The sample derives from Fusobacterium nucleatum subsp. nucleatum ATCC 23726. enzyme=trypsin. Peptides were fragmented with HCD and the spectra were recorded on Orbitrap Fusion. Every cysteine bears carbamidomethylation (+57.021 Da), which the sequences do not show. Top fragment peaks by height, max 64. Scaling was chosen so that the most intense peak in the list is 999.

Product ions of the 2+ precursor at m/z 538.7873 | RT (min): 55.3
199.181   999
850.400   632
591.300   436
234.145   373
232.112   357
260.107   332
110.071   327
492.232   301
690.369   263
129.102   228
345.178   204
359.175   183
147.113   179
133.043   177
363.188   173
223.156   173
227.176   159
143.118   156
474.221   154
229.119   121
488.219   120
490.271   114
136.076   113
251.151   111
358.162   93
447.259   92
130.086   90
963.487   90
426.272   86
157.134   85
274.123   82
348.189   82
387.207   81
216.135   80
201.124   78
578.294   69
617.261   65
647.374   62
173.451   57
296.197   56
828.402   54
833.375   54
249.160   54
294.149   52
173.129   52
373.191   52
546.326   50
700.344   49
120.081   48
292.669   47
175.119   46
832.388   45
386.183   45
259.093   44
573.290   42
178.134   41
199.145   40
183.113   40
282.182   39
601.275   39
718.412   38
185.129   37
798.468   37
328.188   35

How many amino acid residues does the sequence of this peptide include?
9 residues long.

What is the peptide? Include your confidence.
IICVVEESK
Confidence in the match: secure

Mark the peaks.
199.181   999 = a2
850.400   632 = y7
591.300   436 = y5
234.145   373 = y2
232.112   357 = CV-CO internal
260.107   332 = CV internal
110.071   327 = n/a
492.232   301 = y4
690.369   263 = y6
129.102   228 = y1-H2O
345.178   204 = y3-H2O
359.175   183 = CVV internal
147.113   179 = y1
133.043   177 = immonium C(cam)
363.188   173 = y3
223.156   173 = n/a
227.176   159 = b2
143.118   156 = n/a
474.221   154 = y4-H2O
229.119   121 = VE internal
488.219   120 = CVVE internal
490.271   114 = n/a
136.076   113 = n/a
251.151   111 = n/a
358.162   93 = VEE internal
447.259   92 = n/a
130.086   90 = y1-NH3
963.487   90 = y8
426.272   86 = n/a
157.134   85 = n/a
274.123   82 = IC internal
348.189   82 = n/a
387.207   81 = b3
216.135   80 = y2-H2O
201.124   78 = VE-CO internal
578.294   69 = n/a
617.261   65 = n/a
647.374   62 = n/a
173.451   57 = n/a
296.197   56 = n/a
828.402   54 = n/a
833.375   54 = y7-NH3
249.160   54 = n/a
294.149   52 = n/a
173.129   52 = n/a
373.191   52 = ICV internal
546.326   50 = n/a
700.344   49 = n/a
120.081   48 = n/a
292.669   47 = n/a
175.119   46 = n/a
832.388   45 = y7-H2O
386.183   45 = n/a
259.093   44 = EE internal
573.290   42 = y5-H2O
178.134   41 = n/a
199.145   40 = VV internal
183.113   40 = n/a
282.182   39 = n/a
601.275   39 = n/a
718.412   38 = n/a
185.129   37 = n/a
798.468   37 = n/a
328.188   35 = VVE internal

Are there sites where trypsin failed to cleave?
None were missed.